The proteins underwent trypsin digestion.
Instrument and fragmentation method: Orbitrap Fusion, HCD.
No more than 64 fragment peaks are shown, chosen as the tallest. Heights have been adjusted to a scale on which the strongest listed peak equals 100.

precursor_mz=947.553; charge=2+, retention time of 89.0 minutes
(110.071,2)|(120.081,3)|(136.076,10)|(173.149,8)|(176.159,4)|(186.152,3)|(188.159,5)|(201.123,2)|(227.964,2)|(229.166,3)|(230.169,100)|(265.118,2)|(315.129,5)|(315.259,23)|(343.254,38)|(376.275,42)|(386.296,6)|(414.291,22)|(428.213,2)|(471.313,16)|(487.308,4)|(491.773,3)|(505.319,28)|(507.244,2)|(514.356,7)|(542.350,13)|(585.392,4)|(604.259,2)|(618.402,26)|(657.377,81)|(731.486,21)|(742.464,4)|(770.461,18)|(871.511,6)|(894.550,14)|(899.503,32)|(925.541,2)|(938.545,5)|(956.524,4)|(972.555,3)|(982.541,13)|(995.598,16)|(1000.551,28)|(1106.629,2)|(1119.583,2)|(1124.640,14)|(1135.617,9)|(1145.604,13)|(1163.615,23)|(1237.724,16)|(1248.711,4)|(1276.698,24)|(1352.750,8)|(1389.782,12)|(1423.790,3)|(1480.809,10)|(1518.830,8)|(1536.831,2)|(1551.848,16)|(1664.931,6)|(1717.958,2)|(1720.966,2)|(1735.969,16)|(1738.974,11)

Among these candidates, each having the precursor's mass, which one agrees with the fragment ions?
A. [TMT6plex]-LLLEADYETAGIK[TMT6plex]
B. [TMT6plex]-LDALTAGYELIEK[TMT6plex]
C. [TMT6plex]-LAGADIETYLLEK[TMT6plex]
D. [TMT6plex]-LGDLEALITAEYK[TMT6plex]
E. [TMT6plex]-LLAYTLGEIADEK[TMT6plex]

Result: C, [TMT6plex]-LAGADIETYLLEK[TMT6plex]. Totals of matched b and y ions: 4 for A, 11 for B, 24 for C, 4 for D and 6 for E.

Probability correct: 99%
Annotated peaks: 376.275 y1; 505.319 y2; 618.402 y3; 731.486 y4; 894.550 y5; 995.598 y6; 1124.640 y7; 1237.724 y8; 1352.750 y9; 1423.790 y10; 1480.809 y11; 1551.848 y12; 343.254 b1; 414.291 b2; 471.313 b3; 542.350 b4; 657.377 b5; 770.461 b6; 899.503 b7; 1000.551 b8; 1163.615 b9; 1276.698 b10; 1389.782 b11; 1518.830 b12; 487.308 y2-H2O; 1106.629 y7-H2O; 982.541 b8-H2O; 1145.604 b9-H2O; 315.259 a1; 386.296 a2; 514.356 a4; 742.464 a6; 871.511 a7; 972.555 a8; 1135.617 a9; 1248.711 a10; 938.545 prec-H2O^2+; 265.118 internal TY; 315.129 internal AGAD; 507.244 internal IETY; 136.076 imm. Y; 230.169 whole tag